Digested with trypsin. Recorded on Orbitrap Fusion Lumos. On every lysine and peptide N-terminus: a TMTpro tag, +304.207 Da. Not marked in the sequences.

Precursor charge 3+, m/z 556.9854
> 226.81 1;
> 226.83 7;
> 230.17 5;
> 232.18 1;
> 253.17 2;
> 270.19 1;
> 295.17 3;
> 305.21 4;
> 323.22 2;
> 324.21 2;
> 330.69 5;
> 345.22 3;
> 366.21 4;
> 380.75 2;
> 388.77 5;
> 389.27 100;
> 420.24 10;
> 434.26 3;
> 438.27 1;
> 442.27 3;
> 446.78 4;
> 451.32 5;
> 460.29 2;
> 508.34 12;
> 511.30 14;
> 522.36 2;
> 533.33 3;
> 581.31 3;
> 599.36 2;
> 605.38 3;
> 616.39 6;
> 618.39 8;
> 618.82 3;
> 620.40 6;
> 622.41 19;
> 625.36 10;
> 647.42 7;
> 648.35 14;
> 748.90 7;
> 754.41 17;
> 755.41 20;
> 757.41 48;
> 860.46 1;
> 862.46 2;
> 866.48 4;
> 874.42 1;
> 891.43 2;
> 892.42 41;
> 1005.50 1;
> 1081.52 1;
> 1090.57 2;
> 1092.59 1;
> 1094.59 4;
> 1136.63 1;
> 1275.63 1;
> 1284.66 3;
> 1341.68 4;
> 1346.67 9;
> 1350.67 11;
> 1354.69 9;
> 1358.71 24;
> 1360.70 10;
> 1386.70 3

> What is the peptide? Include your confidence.
DLDEDIRGK [99%]

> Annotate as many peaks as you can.
m/z 270.19: int(IR)
m/z 305.21: tag ion
m/z 324.21: y3-NH3^2+
m/z 380.75: y4-NH3^2+
m/z 389.27: y4^2+
m/z 420.24: b1
m/z 438.27: y5-NH3^2+
m/z 446.78: y5^2+
m/z 451.32: y1
m/z 508.34: y2
m/z 511.30: y6^2+
m/z 533.33: b2
m/z 581.31: b7^2+
m/z 625.36: y8^2+
m/z 647.42: y3-NH3
m/z 648.35: b3
m/z 874.42: b5-H2O
m/z 892.42: b5
m/z 1005.50: b6
m/z 1136.63: y7

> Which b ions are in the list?
b1, b2, b3, b5, b6 and b7.